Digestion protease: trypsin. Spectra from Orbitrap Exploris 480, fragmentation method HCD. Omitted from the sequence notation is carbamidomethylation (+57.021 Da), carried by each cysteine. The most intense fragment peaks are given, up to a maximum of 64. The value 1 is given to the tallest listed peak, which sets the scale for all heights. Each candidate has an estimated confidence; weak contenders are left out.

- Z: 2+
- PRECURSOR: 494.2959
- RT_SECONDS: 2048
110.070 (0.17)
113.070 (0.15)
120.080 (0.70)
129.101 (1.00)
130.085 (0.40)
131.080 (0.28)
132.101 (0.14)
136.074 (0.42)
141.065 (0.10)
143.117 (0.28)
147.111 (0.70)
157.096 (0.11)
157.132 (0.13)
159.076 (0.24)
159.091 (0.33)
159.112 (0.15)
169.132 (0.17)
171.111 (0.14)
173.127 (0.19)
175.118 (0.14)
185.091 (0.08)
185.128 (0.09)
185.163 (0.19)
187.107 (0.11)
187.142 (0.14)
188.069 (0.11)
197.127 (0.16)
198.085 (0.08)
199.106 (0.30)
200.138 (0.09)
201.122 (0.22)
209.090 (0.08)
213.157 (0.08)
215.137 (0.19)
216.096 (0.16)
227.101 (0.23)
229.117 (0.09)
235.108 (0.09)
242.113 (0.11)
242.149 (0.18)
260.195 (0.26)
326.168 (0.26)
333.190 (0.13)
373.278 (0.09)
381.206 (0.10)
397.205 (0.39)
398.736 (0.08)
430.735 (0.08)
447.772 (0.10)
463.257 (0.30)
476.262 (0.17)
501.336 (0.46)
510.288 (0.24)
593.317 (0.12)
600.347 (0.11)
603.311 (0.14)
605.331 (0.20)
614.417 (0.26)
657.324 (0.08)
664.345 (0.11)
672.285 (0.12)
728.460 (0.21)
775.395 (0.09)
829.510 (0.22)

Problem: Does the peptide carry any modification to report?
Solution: None.

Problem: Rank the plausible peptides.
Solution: {"GTTNLGALLK": "99%"}

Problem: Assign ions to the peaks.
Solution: y1 (147.111) | y2 (260.195) | y3 (373.278) | y5 (501.336) | y6 (614.417) | y7 (728.460) | y8 (829.510) | b2 (159.076) | y1-H2O (129.101) | y1-NH3 (130.085) | b2-H2O (141.065) | b3-H2O (242.113) | a2 (131.080) | internal LGA (242.149)

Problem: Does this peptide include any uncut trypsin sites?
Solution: The peptide contains none.